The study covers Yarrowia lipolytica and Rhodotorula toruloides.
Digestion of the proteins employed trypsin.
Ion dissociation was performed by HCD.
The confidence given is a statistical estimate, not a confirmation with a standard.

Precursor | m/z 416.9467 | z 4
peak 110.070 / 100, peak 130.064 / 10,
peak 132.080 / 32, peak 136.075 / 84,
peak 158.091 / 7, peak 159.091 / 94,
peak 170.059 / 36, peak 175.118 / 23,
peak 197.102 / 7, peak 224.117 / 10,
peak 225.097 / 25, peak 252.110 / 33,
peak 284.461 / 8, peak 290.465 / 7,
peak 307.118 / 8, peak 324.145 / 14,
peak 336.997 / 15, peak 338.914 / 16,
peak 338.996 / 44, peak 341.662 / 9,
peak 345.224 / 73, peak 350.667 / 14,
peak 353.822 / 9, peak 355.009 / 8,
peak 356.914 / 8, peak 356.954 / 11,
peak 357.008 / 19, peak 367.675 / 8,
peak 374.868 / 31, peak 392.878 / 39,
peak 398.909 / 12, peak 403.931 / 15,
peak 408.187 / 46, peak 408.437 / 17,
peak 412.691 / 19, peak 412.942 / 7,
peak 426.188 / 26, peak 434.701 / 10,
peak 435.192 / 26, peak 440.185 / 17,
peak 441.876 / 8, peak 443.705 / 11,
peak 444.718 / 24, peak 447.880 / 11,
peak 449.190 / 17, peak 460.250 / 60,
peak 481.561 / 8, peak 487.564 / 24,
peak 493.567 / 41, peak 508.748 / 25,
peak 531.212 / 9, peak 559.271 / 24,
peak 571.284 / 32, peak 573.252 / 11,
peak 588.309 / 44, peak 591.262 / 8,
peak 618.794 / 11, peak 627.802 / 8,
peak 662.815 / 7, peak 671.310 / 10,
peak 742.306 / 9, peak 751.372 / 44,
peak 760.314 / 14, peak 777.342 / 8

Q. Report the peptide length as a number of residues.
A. 14 residues.

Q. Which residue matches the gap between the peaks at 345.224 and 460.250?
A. The match is aspartate (D): gap 115.026, residue mass 115.027.

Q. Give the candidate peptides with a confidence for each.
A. WHSHTGAHYQDGLR 0.99

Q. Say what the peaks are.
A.
110.070  H immonium
136.075  Y immonium
158.091  y1-NH3
159.091  W immonium
175.118  y1
197.102  internal HS-CO
225.097  internal HS
324.145  b2
345.224  y3
367.675  y6-NH3²⁺
412.691  precursor-NH3⁴⁺
412.942  precursor-NH3⁴⁺+i
444.718  y7²⁺
447.880  y12³⁺
460.250  y4
493.567  y13³⁺
508.748  y9²⁺
559.271  y10²⁺
571.284  y5-NH3
588.309  y5
618.794  y11-H2O²⁺
627.802  y11²⁺
671.310  y12²⁺
751.372  y6
777.342  b7

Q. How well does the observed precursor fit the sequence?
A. Expected m/z 416.9474; deviation -1.6 ppm.

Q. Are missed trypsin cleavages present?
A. It has none.

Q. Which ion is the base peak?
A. Peak at m/z 110.070, assigned H immonium: the immonium ion of histidine.